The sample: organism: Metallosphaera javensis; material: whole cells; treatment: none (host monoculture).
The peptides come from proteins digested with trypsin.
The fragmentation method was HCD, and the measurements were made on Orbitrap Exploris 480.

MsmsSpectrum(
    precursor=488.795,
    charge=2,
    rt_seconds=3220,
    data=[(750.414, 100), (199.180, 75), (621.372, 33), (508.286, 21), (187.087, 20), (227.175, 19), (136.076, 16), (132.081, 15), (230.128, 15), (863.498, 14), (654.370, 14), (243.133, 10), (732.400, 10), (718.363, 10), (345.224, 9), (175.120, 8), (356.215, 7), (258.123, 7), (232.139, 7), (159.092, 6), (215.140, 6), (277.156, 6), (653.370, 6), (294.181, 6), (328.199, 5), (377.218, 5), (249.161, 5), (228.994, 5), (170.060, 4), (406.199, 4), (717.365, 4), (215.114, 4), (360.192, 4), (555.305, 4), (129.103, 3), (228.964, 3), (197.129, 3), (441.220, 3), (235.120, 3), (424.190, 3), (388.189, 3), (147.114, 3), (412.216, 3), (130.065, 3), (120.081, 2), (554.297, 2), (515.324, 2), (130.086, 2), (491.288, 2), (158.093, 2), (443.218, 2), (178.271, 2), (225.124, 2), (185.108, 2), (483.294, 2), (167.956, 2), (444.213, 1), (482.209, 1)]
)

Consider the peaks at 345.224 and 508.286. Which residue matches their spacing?
Here the gap is 163.062, a match for tyrosine (Y) with its residue mass of 163.063.

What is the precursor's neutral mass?
975.575 Da, the result of (m/z minus 1.00728) times 2.

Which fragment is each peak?
175.120 → y1 +R
232.139 → y2 +G
345.224 → y3 +L
508.286 → y4 +Y
621.372 → y5 +L
750.414 → y6 +E
863.498 → y7 +I
227.175 → b2 +LI
356.215 → b3 +E
158.093 → y1-NH3
215.114 → y2-NH3
328.199 → y3-NH3
732.400 → y6-H2O
199.180 → a2
215.140 → int IE-CO
225.124 → int IE-H2O
243.133 → int IE
249.161 → int LY-CO
277.156 → int LY
388.189 → int ELY-H2O
406.199 → int ELY
136.076 → Imm-Y

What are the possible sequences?
LIELYLGR
ID confidence: almost certain, 99%
Other contenders: -

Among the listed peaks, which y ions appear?
y1, y2, y3, y4, y5, y6 and y7.